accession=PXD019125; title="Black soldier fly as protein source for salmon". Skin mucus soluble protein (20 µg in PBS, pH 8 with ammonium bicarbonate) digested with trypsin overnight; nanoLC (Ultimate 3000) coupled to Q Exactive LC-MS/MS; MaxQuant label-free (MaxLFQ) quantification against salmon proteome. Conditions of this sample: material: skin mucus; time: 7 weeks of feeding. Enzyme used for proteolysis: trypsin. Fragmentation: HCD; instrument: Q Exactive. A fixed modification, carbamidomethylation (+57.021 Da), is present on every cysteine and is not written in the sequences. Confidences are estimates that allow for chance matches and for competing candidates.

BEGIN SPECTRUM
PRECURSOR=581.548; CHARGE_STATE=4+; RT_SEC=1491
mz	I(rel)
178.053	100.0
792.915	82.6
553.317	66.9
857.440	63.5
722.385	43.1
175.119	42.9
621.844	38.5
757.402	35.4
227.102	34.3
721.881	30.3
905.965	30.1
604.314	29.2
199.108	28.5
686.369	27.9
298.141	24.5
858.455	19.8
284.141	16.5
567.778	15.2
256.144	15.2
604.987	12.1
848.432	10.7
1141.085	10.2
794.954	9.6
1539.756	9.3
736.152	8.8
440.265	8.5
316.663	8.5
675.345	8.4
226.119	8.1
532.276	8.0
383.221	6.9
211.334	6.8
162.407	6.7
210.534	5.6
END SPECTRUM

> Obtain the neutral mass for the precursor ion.
Neutral mass = 4 × (m/z − 1.00728) = 2322.163 Da.

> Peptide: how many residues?
21 residues.

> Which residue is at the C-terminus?
The residue is arginine (R).

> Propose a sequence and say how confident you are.
AGPWTPEAAAEHPEAVRQLHR (prob. 99%)

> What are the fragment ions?
y1+	175.119
internal TP	199.108
b3+	226.119
internal PE	227.102
internal PW-CO	256.144
internal PW	284.141
internal PEA	298.141
y7++	440.265
y4+	553.317
y16+++	604.314
y10++	621.844
y11++	686.369
y12++	721.881
y12++ isotope	722.385
y13++	757.402
y14++	792.915
y15-H2O++	848.432
y15++	857.440
y16++	905.965

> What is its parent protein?
Betaine--homocysteine S-methyltransferase 1 (bhmt, A0A1S3LST5), residues 40 to 60.

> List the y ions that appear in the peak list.
y1, y4, y7, y10, y11, y12, y13, y14, y15 and y16.

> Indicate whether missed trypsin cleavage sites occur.
Missed sites: 1, after R17.

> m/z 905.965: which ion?
The peak at m/z 905.965 is y16++: the last 16 residues (PEAAAEHPEAVRQLHR), charge 2+.